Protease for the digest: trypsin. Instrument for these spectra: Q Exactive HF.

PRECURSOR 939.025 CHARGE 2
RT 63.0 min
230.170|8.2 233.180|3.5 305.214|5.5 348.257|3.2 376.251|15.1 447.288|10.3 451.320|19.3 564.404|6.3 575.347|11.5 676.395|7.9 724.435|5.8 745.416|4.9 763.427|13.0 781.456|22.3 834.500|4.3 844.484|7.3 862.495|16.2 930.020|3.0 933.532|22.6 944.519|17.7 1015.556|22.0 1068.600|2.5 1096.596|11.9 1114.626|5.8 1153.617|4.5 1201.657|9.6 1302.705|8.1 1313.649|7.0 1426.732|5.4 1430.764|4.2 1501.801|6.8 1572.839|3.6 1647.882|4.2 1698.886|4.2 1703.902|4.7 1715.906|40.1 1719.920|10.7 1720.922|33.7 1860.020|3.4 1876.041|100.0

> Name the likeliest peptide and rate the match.
[+304.2071]-AAQTSVAYGC[+57.0215]IK[+304.2071]
Certainty: secure, 99%

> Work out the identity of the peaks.
b7 933.53, y4 781.46, y6 1015.56, y1 451.32, y5 944.52, b6 862.50, b1 376.25, b5 763.43, b8 1096.60, b3 575.35, b2 447.29, y8 1201.66, y9 1302.71, b4 676.40, b6-H2O 844.48, b10 1313.65, y11 1501.80, y2 564.40, y3 724.44, y7 1114.63, tag ion 305.21, b11 1426.73, b5-H2O 745.42, b9 1153.62, a6 834.50, y10 1430.76, a1 348.26, precursor-H2O²⁺ 930.02, a8 1068.60